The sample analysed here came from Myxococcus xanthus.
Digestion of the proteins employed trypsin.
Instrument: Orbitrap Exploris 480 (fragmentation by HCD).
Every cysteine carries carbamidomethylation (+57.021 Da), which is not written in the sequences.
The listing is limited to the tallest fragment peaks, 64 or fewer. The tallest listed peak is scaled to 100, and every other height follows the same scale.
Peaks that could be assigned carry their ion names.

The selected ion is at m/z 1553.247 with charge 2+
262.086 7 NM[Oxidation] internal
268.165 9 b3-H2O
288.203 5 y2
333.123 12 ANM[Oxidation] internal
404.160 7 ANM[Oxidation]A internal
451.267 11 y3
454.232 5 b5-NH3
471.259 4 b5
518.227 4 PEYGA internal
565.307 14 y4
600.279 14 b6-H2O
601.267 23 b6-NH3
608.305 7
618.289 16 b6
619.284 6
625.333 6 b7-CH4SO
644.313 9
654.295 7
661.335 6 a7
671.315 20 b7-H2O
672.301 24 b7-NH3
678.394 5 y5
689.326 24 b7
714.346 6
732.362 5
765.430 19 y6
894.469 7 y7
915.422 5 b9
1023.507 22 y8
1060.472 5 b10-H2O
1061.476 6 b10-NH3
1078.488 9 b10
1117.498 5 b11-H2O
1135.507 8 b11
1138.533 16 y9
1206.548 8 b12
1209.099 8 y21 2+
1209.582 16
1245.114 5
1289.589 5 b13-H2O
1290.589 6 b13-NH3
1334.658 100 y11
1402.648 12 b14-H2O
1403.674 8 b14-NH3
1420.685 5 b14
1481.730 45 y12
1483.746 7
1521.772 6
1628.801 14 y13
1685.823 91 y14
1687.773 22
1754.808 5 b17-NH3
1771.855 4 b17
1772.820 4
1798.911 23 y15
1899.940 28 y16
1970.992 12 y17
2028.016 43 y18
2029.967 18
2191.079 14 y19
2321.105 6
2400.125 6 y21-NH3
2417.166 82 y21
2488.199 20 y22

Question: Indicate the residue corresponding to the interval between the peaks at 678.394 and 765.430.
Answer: They sit 87.036 apart, and that matches serine (S) (residue mass 87.032).

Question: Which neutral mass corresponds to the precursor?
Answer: 3104.479 Da, calculated as (m/z − 1.00728) × 2.

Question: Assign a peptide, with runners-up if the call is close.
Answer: ATIANM[Oxidation]APEYGATIGFFPVDEESLNYLR (confidence 99%)

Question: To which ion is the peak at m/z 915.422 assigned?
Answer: The peak at m/z 915.422 is the ion b9, which here means the first 9 residues (ATIANMAPE), charge 1+.